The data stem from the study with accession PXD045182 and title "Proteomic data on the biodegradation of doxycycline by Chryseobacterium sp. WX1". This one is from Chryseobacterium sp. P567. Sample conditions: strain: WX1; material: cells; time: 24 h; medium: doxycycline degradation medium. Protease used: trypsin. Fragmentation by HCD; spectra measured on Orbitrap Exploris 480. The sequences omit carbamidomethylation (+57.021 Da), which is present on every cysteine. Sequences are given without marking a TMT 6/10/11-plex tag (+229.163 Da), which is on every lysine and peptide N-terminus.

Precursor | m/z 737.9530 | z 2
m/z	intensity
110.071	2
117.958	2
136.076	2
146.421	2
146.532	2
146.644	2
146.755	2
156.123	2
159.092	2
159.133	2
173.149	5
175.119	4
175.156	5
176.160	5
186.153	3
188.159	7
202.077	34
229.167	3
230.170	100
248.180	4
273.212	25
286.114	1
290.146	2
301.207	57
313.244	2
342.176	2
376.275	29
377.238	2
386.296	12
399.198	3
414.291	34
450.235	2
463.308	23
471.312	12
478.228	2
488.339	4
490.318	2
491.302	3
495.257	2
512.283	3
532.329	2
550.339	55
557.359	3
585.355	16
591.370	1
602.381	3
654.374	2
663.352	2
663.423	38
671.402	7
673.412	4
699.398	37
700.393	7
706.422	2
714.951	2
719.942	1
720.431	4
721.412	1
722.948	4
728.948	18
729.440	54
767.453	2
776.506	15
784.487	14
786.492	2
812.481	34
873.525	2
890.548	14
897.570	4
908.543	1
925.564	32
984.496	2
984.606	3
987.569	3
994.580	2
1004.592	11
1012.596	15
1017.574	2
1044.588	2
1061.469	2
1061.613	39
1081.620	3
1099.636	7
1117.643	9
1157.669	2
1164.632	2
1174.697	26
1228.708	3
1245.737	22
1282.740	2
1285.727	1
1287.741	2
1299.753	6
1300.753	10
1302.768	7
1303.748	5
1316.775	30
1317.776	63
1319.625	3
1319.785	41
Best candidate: ALGNNLLSSK
ID confidence: confident
Runners-up: none in contention
Chemical formula: C59[13C]8H117N15[15N]2O19
Precursor error: -0.4 ppm
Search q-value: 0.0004
Specificity: one end was not made by the enzyme
Order not shown by the fragments: none
Identified fragments:
whole tag	230.170
a1	273.212
internal GNN	286.114
b1	301.207
internal NNL	342.176
y1	376.275
a2	386.296
internal LGNN	399.198
b2	414.291
y2	463.308
b3	471.312
y3-H2O	532.329
y3	550.339
a4	557.359
b4	585.355
y4	663.423
a5	671.402
b5	699.398
prec-H2O(2+)	728.948
prec-NH3(2+)	729.440
y5	776.506
a6	784.487
b6	812.481
y6-NH3	873.525
y6	890.548
a7	897.570
b7-NH3	908.543
b7	925.564
a8	984.606
y7-NH3	987.569
b8-H2O	994.580
y7	1004.592
b8	1012.596
y8-NH3	1044.588
y8	1061.613
b9-H2O	1081.620
b9	1099.636
y9-NH3	1157.669
y9	1174.697